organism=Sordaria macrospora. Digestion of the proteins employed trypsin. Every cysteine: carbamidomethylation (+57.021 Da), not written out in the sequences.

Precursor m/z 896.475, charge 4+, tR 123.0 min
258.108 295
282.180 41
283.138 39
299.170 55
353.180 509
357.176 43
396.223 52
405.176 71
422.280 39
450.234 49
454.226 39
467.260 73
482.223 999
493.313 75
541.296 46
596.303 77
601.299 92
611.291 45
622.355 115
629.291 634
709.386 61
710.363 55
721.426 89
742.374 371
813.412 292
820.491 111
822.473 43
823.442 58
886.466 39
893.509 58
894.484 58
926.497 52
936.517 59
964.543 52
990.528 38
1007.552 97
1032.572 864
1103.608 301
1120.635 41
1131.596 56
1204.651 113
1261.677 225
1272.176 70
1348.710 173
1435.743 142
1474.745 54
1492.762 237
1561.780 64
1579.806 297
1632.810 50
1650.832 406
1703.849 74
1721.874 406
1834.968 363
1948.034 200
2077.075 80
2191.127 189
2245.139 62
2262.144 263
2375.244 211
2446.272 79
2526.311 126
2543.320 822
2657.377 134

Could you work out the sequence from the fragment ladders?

Neutral mass 3581.871 Da (precursor m/z 896.475, 4+).

y ions read from the C-terminal end; the starting point is water plus a proton (19.018):
y 422.280: +403.262 = a gap, not read here
y 493.313: +71.033 = A
y 622.355: +129.042 = E
y 721.426: +99.071 = V
y 820.491: +99.065 = V
y 1032.572: +212.081 = a gap that fits D + P (order open)
y 1103.608: +71.036 = A
y 1204.651: +101.043 = T
y 1261.677: +57.026 = G
y 1348.710: +87.033 = S
y 1435.743: +87.033 = S
y 1492.762: +57.019 = G
y 1579.806: +87.044 = S
y 1650.832: +71.026 = A
y 1721.874: +71.042 = A
y 1834.968: +113.094 = L/I
y 1948.034: +113.066 = L/I
y 2077.075: +129.041 = E
y 2191.127: +114.052 = N
y 2375.244: +184.117 = a gap that fits A + L/I (order open)
y 2446.272: +71.028 = A
y 2543.320: +97.048 = P
y 2657.377: +114.057 = N
How far from the last y ion to MH+? 925.50 = a gap, not read here

The b series is read from the N-terminus and starts from a proton (1.007):
b 353.180: +352.173 = a gap, not read here
b 482.223: +129.043 = E
b 629.291: +147.068 = F
b 742.374: +113.083 = L/I
b 813.412: +71.038 = A
b 926.497: +113.085 = L/I

Putting the steps together: {352.173}EFLALNPA{184.117}NELLAASGSSGTA{212.081}VVEA{403.262}. This is not a full sequence. L stands for leucine or isoleucine, which have the same mass.

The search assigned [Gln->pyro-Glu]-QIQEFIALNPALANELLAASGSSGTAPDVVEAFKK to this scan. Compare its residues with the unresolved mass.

[Gln->pyro-Glu]-QIQ accounts for the 352.173 gap (calc. 352.175).
LA accounts for the 184.117 gap (calc. 184.121).
PD accounts for the 212.081 gap (calc. 212.080).
FKK accounts for the 403.262 gap (calc. 403.258).
The whole peptide comes to 3581.862 Da, against 3581.871 measured.

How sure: 0.99
Explained peaks:
- 258.108: int QE
- 282.180: int PAL
- 283.138: int NPA
- 299.170: int ALN
- 353.180: b3
- 357.176: int NEL
- 396.223: int ALNP
- 405.176: int QEF
- 422.280: y3
- 454.226: a4
- 467.260: int PALAN
- 482.223: b4
- 493.313: y4
- 596.303: int PALANE
- 601.299: a5
- 622.355: y5
- 629.291: b5
- 721.426: y6
- 742.374: b6
- 813.412: b7
- 820.491: y7
- 886.466: y27³⁺
- 926.497: b8
- 1032.572: y9
- 1103.608: y10
- 1131.596: y23²⁺
- 1204.651: y11
- 1261.677: y12
- 1272.176: y26²⁺
- 1348.710: y13
- 1435.743: y14
- 1474.745: y15-H2O
- 1492.762: y15
- 1561.780: y16-H2O
- 1579.806: y16
- 1632.810: y17-H2O
- 1650.832: y17
- 1703.849: y18-H2O
- 1721.874: y18
- 1834.968: y19
- 1948.034: y20
- 2077.075: y21
- 2191.127: y22
- 2245.139: y23-NH3
- 2262.144: y23
- 2375.244: y24
- 2446.272: y25
- 2526.311: y26-NH3
- 2543.320: y26
- 2657.377: y27